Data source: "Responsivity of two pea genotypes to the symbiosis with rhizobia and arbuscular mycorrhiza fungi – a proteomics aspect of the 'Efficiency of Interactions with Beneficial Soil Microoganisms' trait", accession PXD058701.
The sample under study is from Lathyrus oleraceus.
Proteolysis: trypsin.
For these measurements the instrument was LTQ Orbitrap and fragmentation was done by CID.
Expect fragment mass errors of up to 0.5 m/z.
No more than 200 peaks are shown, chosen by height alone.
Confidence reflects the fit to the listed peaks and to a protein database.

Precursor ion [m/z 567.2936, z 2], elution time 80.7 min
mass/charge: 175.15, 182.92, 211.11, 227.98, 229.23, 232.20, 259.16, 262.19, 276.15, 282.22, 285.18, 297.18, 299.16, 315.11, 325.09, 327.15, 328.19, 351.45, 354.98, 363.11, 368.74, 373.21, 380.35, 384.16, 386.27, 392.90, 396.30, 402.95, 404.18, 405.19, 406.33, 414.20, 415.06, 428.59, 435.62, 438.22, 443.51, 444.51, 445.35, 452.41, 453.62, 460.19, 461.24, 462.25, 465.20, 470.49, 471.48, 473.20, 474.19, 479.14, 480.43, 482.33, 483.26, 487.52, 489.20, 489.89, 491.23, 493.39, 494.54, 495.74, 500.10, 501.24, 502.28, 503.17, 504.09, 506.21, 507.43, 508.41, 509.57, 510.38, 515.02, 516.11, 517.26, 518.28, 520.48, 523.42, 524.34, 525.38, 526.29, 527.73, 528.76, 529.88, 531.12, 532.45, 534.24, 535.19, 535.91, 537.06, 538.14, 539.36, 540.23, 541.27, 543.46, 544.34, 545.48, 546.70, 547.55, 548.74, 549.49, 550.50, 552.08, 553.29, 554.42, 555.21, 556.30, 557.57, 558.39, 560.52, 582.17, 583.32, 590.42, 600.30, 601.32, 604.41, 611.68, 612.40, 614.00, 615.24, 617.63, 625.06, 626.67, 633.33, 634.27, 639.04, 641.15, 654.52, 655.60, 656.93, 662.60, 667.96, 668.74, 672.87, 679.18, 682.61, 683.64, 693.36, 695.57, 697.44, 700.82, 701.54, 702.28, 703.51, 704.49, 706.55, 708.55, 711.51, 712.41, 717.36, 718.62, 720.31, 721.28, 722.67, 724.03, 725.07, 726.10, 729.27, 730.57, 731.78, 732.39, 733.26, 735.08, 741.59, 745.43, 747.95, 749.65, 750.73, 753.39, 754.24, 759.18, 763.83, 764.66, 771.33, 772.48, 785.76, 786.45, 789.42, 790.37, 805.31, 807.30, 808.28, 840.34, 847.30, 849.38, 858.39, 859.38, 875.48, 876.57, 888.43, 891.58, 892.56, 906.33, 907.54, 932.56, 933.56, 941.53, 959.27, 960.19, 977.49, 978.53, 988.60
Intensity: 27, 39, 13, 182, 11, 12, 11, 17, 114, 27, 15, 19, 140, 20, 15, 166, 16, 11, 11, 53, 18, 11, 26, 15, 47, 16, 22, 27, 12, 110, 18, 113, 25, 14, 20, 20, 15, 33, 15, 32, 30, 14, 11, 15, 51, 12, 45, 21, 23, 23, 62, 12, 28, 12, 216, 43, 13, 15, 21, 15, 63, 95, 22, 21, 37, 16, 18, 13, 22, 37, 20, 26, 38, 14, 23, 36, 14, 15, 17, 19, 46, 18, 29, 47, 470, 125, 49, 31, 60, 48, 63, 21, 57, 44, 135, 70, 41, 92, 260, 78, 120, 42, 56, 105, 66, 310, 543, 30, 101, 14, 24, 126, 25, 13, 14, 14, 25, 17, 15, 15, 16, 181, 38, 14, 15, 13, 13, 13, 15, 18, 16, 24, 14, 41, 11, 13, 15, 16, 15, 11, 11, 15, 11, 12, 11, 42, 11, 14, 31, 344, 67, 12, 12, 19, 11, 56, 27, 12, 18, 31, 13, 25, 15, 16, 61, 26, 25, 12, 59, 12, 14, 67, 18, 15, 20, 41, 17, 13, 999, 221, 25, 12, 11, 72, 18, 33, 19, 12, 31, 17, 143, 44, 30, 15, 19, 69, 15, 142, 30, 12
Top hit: GVAVSSVEETR (very high, 99%)
Modifications: none
Elemental formula: C46H80N14O19
Matched intensity: 49%
Bonds covered: 9 of 10
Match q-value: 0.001
Protein: Succinate--CoA ligase [ADP-forming] subunit beta, mitochondrial (KIW84_061735, A0A9D4W4K5)
Residues: 49-59
Organism: Pisum sativum
Measured neutral mass: 1132.573 Da
Peak labels: 175.15 (y1), 227.98 (b3), 276.15 (y2), 299.16 (a4), 327.15 (b4), 405.19 (y3), 406.33 (y3 isotope), 414.20 (b5), 415.06 (b5 isotope), 483.26 (b6-H2O), 489.20 (y9++), 501.24 (b6), 502.28 (b6 isotope), 534.24 (y4), 535.19 (y4 isotope), 558.39 (parent-H2O++), 600.30 (b7), 601.32 (b7 isotope), 633.33 (y5), 634.27 (y5 isotope), 720.31 (y6), 721.28 (y6 isotope), 729.27 (b8), 807.30 (y7), 808.28 (y7 isotope), 840.34 (b9-H2O), 858.39 (b9), 859.38 (b9 isotope), 906.33 (y8), 977.49 (y9), 978.53 (y9 isotope)